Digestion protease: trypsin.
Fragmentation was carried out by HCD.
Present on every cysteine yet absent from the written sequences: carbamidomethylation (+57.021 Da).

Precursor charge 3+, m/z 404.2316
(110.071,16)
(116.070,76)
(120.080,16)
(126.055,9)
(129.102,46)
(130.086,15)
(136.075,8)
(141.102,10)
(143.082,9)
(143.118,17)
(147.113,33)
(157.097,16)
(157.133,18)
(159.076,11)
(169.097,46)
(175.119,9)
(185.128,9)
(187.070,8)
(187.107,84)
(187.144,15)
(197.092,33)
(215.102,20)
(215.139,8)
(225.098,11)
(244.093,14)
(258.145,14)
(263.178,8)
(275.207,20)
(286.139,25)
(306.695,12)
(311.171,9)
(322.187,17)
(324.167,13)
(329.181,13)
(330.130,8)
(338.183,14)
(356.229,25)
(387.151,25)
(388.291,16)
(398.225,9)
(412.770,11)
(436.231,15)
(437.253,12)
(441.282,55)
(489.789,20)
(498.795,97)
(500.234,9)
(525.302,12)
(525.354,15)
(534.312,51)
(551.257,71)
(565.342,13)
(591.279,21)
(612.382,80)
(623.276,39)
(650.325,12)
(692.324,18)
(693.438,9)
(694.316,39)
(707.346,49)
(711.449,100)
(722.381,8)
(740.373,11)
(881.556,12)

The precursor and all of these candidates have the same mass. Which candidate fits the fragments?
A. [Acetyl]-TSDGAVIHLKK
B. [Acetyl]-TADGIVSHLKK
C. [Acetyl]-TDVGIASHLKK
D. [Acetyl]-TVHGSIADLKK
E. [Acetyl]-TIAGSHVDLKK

B, which is [Acetyl]-TADGIVSHLKK.

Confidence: very strong, 99%
Marked peaks: 110.071 imm H, 116.070 a1, 129.102 y1-H2O, 130.086 y1-NH3, 147.113 y1, 159.076 int(AD-CO), 187.070 int(AD), 187.107 a2, 197.092 b2-H2O, 215.102 b2, 225.098 int(SH), 244.093 int(ADG), 263.178 y4²⁺, 275.207 y2, 286.139 int(DGI), 306.695 y5²⁺, 324.167 int(VSH), 330.130 b3, 338.183 int(SHL), 356.229 y6²⁺, 387.151 b4, 388.291 y3, 398.225 p-H2O³⁺, 412.770 y7²⁺, 437.253 int(IVSH), 441.282 y8²⁺, 489.789 y9-H2O²⁺, 498.795 y9²⁺, 500.234 b5, 525.302 y10-H2O²⁺, 525.354 y4, 534.312 y10²⁺, 612.382 y5, 693.438 y6-H2O, 711.449 y6, 881.556 y8